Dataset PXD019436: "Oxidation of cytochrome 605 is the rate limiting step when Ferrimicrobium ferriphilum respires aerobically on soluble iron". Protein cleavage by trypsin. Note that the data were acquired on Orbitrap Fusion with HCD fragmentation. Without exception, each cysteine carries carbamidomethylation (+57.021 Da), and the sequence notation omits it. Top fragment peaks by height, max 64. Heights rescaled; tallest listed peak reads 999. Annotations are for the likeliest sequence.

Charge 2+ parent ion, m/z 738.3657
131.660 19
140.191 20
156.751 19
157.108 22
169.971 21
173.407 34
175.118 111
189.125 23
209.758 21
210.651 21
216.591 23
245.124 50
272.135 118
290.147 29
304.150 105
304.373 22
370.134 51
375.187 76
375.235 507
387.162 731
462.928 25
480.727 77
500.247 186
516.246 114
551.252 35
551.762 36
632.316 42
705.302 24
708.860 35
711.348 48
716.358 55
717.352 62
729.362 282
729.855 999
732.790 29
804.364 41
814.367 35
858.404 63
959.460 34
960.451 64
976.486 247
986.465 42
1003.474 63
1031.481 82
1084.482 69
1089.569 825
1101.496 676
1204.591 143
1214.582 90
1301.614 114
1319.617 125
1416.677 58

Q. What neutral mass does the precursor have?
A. 1474.717 Da, calculated as (m/z − 1.00728) × 2.

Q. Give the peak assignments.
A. y1 = 175.118; y3 = 375.235; y8 = 976.486; y9 = 1089.569; y10 = 1204.591; y11 = 1319.617; b2 = 272.135; b3 = 387.162; b4 = 500.247; b6 = 711.348; b7 = 858.404; b8 = 986.465; b9 = 1101.496; b9++ = 551.252; b10 = 1214.582; b11 = 1301.614; y1-H2O = 157.108; y2-NH3 = 245.124; y8-NH3 = 959.460; b3-NH3 = 370.134; parent-H2O++ = 729.362; parent-NH3++ = 729.855

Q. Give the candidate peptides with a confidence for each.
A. RDDLPNFQDISR 99%